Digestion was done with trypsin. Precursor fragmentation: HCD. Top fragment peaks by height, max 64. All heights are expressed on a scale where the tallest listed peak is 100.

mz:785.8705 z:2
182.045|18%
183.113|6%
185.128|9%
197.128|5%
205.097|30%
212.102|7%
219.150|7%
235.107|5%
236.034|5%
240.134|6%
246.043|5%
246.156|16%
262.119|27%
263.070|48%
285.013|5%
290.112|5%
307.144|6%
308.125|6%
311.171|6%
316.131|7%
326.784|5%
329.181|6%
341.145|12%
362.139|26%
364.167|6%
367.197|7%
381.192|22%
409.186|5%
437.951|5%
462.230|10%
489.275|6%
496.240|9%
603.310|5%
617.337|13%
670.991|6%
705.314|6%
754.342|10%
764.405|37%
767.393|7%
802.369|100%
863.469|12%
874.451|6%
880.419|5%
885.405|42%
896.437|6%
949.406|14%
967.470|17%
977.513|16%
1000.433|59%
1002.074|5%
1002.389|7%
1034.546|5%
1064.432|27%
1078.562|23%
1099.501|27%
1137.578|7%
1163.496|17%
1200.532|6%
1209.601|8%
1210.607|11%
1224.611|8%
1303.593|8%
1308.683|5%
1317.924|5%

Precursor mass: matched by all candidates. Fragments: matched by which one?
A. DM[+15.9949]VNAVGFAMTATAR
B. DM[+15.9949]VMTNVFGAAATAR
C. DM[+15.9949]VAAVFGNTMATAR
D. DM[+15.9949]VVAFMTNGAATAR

DM[+15.9949]VMTNVFGAAATAR (B).

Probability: 0.99
Fragment matches: y2 246.156 | b2 263.070 | b3 362.139 | y5 489.275 | y7 617.337 | y8 764.405 | y9 863.469 | y10 977.513 | y11 1078.562 | y12 1209.601 | y12 isotope 1210.607 | y13 1308.683
Looks chimeric with: GFGFVDM[+15.9949]PNESEAR, charge 2, m/z 786.35; its peaks: b2 205.097 | b3 262.119 | b4 409.186 | y4 462.230 | y6 705.314 | y7 802.369 | y8 949.406 | y9 1064.432 | y10 1163.496